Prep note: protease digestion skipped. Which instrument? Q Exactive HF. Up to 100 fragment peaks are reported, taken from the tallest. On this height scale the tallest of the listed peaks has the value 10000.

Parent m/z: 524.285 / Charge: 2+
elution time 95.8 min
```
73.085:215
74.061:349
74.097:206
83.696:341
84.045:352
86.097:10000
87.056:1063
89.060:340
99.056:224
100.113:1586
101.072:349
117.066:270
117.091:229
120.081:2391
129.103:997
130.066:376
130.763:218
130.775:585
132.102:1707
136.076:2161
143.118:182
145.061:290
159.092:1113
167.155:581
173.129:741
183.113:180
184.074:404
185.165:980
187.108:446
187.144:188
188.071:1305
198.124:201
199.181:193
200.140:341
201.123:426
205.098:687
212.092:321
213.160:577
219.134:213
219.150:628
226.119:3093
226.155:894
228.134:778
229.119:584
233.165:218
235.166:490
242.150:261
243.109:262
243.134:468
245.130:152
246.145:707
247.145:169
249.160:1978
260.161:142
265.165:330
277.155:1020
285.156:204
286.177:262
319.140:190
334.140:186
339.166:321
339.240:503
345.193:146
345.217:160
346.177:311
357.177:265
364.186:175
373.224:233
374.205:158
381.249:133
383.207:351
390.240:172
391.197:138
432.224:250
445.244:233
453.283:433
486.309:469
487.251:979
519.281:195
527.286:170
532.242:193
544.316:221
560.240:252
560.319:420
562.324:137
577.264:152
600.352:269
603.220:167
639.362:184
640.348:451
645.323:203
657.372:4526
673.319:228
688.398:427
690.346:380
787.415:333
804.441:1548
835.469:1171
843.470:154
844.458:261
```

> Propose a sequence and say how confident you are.
  GSVFPKLNW (99%)

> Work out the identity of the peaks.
{"86.10": "immonium L/I", "87.06": "immonium N", "117.07": "a2+", "120.08": "immonium F", "145.06": "b2+", "159.09": "immonium W", "187.11": "int(SV)", "200.14": "int(LN-CO)", "205.10": "y1+", "219.15": "int(VF-CO)", "226.12": "b3-H2O+", "226.16": "int(PK)", "228.13": "int(LN)", "245.13": "int(FP)", "247.15": "int(VF)", "319.14": "y2+", "339.24": "int(PKL)", "373.22": "int(FPK)", "391.20": "b4+", "432.22": "y3+", "453.28": "int(PKLN)", "486.31": "int(FPKL)", "560.32": "y4+", "640.35": "y5-NH3+", "657.37": "y5+", "787.42": "y6-NH3+", "804.44": "y6+", "843.47": "b8+"}

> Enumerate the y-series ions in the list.
y1, y2, y3, y4, y5 and y6.

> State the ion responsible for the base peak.
Ion: immonium L/I. m/z: 86.097. Corresponds to the immonium ion of leucine or isoleucine.

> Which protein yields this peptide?
Translation initiation factor eIF2 assembly protein (CDC123, O75794), residues 99 to 107.

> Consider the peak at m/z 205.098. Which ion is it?
The peak at m/z 205.098 comes from y1+, that is, the last residue (W), charge 1+.